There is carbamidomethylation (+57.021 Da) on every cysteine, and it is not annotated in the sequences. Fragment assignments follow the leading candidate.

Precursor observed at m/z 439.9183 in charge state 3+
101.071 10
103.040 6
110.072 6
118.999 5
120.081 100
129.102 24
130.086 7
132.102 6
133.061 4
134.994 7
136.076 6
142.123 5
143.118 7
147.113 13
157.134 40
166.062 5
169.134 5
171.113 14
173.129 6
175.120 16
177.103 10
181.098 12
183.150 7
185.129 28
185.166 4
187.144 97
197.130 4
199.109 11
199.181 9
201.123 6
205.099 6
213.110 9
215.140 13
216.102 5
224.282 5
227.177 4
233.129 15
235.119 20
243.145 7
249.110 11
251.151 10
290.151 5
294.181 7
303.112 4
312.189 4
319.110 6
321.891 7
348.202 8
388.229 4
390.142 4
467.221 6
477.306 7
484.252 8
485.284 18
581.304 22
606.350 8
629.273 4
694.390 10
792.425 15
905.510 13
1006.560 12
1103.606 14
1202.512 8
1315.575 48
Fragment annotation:
147.113,y1
477.306,y4
606.350,y5
792.425,y6
905.510,y7
1006.560,y8
1103.606,y9
215.140,b2
312.189,b3
129.102,y1-H2O
130.086,y1-NH3
197.130,b2-H2O
294.181,b3-H2O
694.390,b6-H2O
187.144,a2
Sequence: TIPTLWETTKK (firm)
Modified residues: none | Formula: C61H100N14O18 | Share of listed intensity explained: 30% | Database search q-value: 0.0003 | From protein: Probable mannosyltransferase KTR3 (KTR3, P38130) | Protein's organism: Saccharomyces cerevisiae | Precursor neutral mass: 1316.733 Da | Stretches of unproven order: T1-I2, T8-K10

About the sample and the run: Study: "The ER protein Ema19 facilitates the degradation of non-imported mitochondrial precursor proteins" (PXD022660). Species listed for the study: Chlamydomonas reinhardtii and Saccharomyces cerevisiae. Protein cleavage by trypsin. Spectra from Q Exactive HF. Fragment m/z values are singly charged equivalents where a charge could be assigned, and as recorded otherwise.